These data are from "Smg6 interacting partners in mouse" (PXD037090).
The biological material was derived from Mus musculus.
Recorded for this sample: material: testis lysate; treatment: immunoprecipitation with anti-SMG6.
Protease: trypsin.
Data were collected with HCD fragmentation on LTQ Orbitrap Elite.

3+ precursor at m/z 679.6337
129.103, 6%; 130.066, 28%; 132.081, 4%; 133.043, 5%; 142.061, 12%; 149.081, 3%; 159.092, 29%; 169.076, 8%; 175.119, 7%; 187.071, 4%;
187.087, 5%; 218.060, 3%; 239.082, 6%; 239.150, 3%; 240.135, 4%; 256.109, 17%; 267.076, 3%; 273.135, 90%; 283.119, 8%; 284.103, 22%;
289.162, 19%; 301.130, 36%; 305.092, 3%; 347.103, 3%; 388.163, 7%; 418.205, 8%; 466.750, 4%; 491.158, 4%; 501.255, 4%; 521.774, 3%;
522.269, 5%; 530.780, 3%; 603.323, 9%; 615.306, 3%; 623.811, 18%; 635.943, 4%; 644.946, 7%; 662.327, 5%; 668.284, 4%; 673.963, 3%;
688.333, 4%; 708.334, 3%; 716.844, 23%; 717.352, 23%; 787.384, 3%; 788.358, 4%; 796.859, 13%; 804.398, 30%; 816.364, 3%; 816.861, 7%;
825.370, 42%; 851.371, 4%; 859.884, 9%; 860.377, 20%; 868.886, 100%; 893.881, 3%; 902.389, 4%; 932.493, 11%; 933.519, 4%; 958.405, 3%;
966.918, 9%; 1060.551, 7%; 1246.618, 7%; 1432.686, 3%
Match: NWSGC[+57.0215]GEGEQKSNGKENR
Certainty: firm
Modified residues: carbamidomethylation on C5 | Chemical formula: C80H125N29O32S | Theoretical neutral mass: 2035.8766 Da | Mass error: +1.3 ppm | Species: Mus musculus | Order taken from the database: N1-W2, G8-E9, S12-N13, G14-K15
Ions assigned:
m/z 133.043: immonium C(cam)
m/z 159.092: immonium W
m/z 175.119: y1
m/z 187.071: int. GE
m/z 218.060: int. GC[+57.0215]
m/z 273.135: a2
m/z 283.119: b2-18
m/z 284.103: b2-17
m/z 289.162: y2
m/z 301.130: b2
m/z 305.092: int. SGC[+57.0215]
m/z 347.103: int. C[+57.0215]GE
m/z 388.163: b3
m/z 418.205: y3
m/z 466.750: y8^2
m/z 521.774: y9-18^2
m/z 522.269: y9-17^2
m/z 530.780: y9^2
m/z 603.323: y5
m/z 623.811: y11^2
m/z 673.963: p-17^3
m/z 688.333: y12^2
m/z 708.334: y13-17^2
m/z 716.844: y13^2
m/z 717.352: y13^2 iso1
m/z 796.859: y14^2
m/z 804.398: y7
m/z 816.364: y15-18^2
m/z 816.861: y15-17^2
m/z 825.370: y15^2
m/z 859.884: y16-18^2
m/z 860.377: y16-17^2
m/z 868.886: y16^2
m/z 932.493: y8
m/z 1060.551: y9
m/z 1246.618: y11
m/z 1432.686: y13